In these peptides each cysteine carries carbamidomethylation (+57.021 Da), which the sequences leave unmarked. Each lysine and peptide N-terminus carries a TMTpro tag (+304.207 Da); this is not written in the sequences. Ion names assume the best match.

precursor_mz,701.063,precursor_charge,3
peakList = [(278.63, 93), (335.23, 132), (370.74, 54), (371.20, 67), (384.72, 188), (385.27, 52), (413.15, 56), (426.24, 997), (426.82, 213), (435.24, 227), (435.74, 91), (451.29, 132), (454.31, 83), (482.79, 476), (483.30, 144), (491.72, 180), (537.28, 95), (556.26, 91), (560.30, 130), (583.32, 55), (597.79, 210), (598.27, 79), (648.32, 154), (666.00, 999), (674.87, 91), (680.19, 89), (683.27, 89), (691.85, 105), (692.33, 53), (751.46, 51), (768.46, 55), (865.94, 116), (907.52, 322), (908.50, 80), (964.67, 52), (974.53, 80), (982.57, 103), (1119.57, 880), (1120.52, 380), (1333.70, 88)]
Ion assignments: {"b3++": 278.63, "b4++": 335.23, "y3": 371.20, "b5++": 384.72, "b6++": 435.24, "y9++": 454.31, "b7++": 491.72, "b3": 556.26, "y11++": 560.30, "y5": 583.32, "b9++": 597.79, "b11-H2O++": 666.00, "b11++": 674.87, "b5": 768.46, "b15++": 865.94, "y9": 907.52, "y9 13C": 908.50, "b7": 982.57, "y11": 1119.57, "y11 13C": 1120.52, "y13": 1333.70}
Leading candidate: GGHLVTLPDPGGLPDPVR, 99%
Bond coverage: 9 of 17; Protein match: Bifunctional protein: zinc-containing alcohol dehydrogenase, quinone oxidoreductase (NADPH:quinone reductase), Similar to arginate lyase (KY5_5646c, A0A291QGQ3); Position in protein: 230-247; Protein's organism: Streptomyces formicae; Observed mass: 2100.167 Da; Order taken from the database: G1-H3, P8-D9, P10-G11, G12-L13, P14-D15, P16-R18

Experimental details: The sample analysed here came from Streptomyces formicae. The proteins underwent trypsin digestion. The instrument in this experiment was Orbitrap Eclipse; ions were fragmented by CID. Fragment masses are of low resolution, good to about 0.5 m/z.